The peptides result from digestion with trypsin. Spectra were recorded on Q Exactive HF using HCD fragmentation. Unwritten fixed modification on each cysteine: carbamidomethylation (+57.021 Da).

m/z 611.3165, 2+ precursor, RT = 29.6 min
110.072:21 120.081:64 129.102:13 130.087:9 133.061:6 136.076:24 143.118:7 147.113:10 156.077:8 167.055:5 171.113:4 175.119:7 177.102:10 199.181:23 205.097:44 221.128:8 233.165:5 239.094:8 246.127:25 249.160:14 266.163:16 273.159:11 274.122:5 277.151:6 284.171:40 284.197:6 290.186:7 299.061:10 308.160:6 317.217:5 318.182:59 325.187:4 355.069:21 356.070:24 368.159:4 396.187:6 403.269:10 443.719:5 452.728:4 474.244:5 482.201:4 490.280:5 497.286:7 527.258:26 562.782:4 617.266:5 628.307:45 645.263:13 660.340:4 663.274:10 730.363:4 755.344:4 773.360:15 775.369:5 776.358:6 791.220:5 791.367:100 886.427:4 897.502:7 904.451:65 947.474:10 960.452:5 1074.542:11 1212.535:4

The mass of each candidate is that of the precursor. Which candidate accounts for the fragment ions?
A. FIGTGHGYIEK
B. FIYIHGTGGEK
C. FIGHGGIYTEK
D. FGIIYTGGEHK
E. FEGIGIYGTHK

Candidate D, FGIIYTGGEHK. The b and y ion matches total 5 for A, 3 for B, 5 for C, 10 for D and 3 for E.

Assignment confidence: 0.99
Marked peaks: y(7) 791.37, y(8) 904.45, immonium F 120.08, b(3) 318.18, y(6) 628.31, b(2) 205.10, y(2) 284.17, y(5) 527.26, immonium Y 136.08, immonium H 110.07, y(2)-H2O 266.16, y(7)-H2O 773.36, y(1)-H2O 129.10, y(1) 147.11, a(2) 177.10, y(1)-NH3 130.09, a(3) 290.19, int(GI-CO) 143.12, int(GII) 284.20, y(7)++ 396.19, y(8)-H2O++ 443.72, int(GI) 171.11, y(8)++ 452.73